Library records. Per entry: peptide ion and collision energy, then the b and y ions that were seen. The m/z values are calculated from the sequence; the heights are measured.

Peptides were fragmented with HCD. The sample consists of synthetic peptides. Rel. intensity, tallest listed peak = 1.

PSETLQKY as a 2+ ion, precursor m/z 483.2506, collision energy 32
BEGIN PEAKS
[182.08 0.41] y1
[185.09 0.46] b2
[310.18 0.87] y2
[314.13 0.34] b3
[392.71 0.05] b7 2+
[415.18 0.65] b4
[438.23 0.19] y3
[528.27 0.32] b5
[551.32 0.16] y4
[652.37 0.28] y5
[656.33 0.25] b6
[781.41 0.34] y6
[784.42 0.09] b7
[868.44 1.00] y7
END PEAKS

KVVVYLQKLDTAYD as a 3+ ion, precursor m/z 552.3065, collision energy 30
BEGIN PEAKS
[134.04 1.00] y1
[228.17 0.10] b2
[297.11 0.81] y2
[327.24 0.24] b3
[426.31 0.39] b4
[536.35 0.03] b9 2+
[589.37 0.38] b5
[593.86 0.16] b10 2+
[644.39 0.09] b11 2+
[679.91 0.24] b12 2+
[702.45 0.20] b6
[761.44 0.09] b13 2+
[825.40 0.03] y7
[830.51 0.17] b7
[958.61 0.03] b8
[1186.72 0.02] b10
END PEAKS

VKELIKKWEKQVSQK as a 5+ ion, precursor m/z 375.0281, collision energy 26
BEGIN PEAKS
[147.11 0.48] y1
[228.17 0.14] b2
[275.17 0.14] y2
[295.17 0.05] y5 2+
[357.21 0.29] b3
[359.22 0.14] y6 2+
[362.20 1.00] y3
[387.55 0.10] y9 3+
[423.74 0.10] y7 2+
[428.27 0.14] b10 3+
[430.25 0.48] y10 3+
[461.27 0.33] y4
[467.95 0.24] y11 3+
[470.30 0.10] b4
[470.95 0.19] b11 3+
[503.98 0.05] b12 3+
[505.64 0.14] y12 3+
[516.78 0.19] y8 2+
[548.65 0.19] y13 3+
[580.82 0.19] y9 2+
[589.33 0.10] y5
[641.90 0.05] b10 2+
[644.87 0.10] y10 2+
END PEAKS

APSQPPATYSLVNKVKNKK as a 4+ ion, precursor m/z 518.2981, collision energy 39
BEGIN PEAKS
[147.11 0.51] y1
[169.10 0.36] b2
[256.13 0.09] b3
[275.21 0.24] y2
[372.76 0.07] y6 2+
[384.19 1.00] b4
[389.25 0.40] y3
[429.78 0.27] y7 2+
[479.31 0.44] y8 2+
[481.24 0.80] b5
[517.35 0.44] y4
[530.65 0.02] y14 3+
[535.86 0.31] y9 2+
[563.00 0.04] y15 3+
[578.29 0.11] b6
[579.37 0.91] y10 2+
[616.41 0.38] y5
[649.33 0.40] b7
[660.90 0.33] y11 2+
[711.43 0.16] y12 2+
[744.51 0.20] y6
[746.95 0.07] y13 2+
[750.38 0.24] b8
[795.47 0.09] y14 2+
[844.00 0.07] y15 2+
[858.55 0.40] y7
[957.62 0.22] y8
[1070.70 0.04] y9
[1157.74 0.09] y10
END PEAKS

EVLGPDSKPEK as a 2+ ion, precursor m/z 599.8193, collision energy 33
BEGIN PEAKS
[147.11 0.14] y1
[229.12 0.79] b2
[276.16 0.04] y2
[342.20 0.07] b3
[373.21 0.33] y3
[399.22 0.04] b4
[400.71 0.59] y7 2+
[429.22 0.70] y8 2+
[485.76 0.70] y9 2+
[501.30 0.06] y4
[535.30 0.07] y10 2+
[588.34 0.26] y5
[698.34 0.02] b7
[703.36 0.11] y6
[800.41 0.55] y7
[826.43 0.01] b8
[857.44 1.00] y8
[923.48 0.01] b9
[970.52 0.55] y9
[1052.53 0.03] b10
END PEAKS

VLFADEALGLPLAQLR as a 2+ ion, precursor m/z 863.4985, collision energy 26
BEGIN PEAKS
[175.12 0.03] y1
[213.16 0.11] b2
[288.20 0.04] y2
[360.23 0.09] b3
[416.26 0.05] y3
[431.27 0.04] b4
[487.30 0.05] y4
[546.29 0.05] b5
[675.33 0.07] b6
[697.44 0.94] y6
[746.37 0.21] b7
[757.42 0.02] y14 2+
[810.52 0.18] y7
[859.46 0.10] b8
[867.54 1.00] y8
[916.48 0.14] b9
[980.63 0.35] y9
[1029.56 0.07] b10
[1051.66 0.21] y10
[1180.70 0.08] y11
[1295.73 0.10] y12
[1366.77 0.07] y13
[1513.84 0.03] y14
END PEAKS

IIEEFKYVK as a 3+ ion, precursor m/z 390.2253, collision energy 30
BEGIN PEAKS
[147.11 1.00] y1
[227.18 0.18] b2
[246.18 0.31] y2
[342.71 0.26] y5 2+
[356.22 0.04] b3
[407.23 0.04] y6 2+
[409.24 0.75] y3
[471.75 0.40] y7 2+
[485.26 0.03] b4
[528.29 0.54] y8 2+
[537.34 0.40] y4
[684.41 0.65] y5
[813.45 0.96] y6
[942.49 0.81] y7
END PEAKS

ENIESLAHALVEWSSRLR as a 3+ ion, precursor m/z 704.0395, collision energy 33
BEGIN PEAKS
[175.12 0.08] y1
[244.09 0.53] b2
[288.20 0.02] y2
[357.18 0.09] b3
[402.73 0.08] y6 2+
[467.25 0.02] y7 2+
[486.22 0.02] b4
[516.78 0.02] y8 2+
[573.32 0.05] y9 2+
[608.84 0.14] y10 2+
[618.37 0.01] y5
[677.37 0.39] y11 2+
[712.89 0.59] y12 2+
[769.43 0.29] y13 2+
[804.45 0.11] y6
[812.95 0.90] y14 2+
[877.47 1.00] y15 2+
[933.49 0.03] y7
[934.01 0.37] y16 2+
[991.03 0.02] y17 2+
[1032.56 0.02] y8
[1145.64 0.02] y9
[1216.68 0.01] y10
END PEAKS

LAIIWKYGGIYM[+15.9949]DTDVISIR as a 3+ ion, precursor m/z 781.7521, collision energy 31
BEGIN PEAKS
[175.12 0.32] y1
[185.13 0.93] b2
[288.20 0.10] y2
[298.21 0.96] b3
[375.24 0.56] y3
[411.30 0.15] b4
[488.32 0.36] y4
[587.39 0.58] y5
[597.38 0.08] b5
[614.80 0.12] y10 2+
[702.41 0.62] y6
[803.46 0.56] y7
[809.89 0.06] y14 2+
[873.94 0.46] y15 2+
[918.49 1.00] y8
[966.98 0.50] y16 2+
[1002.58 0.26] b9
[1023.52 0.22] y17 2+
[1065.52 0.38] y9
[1080.06 0.14] y18 2+
[1228.59 0.25] y10
[1455.71 0.22] y13
[1618.78 0.24] y14
END PEAKS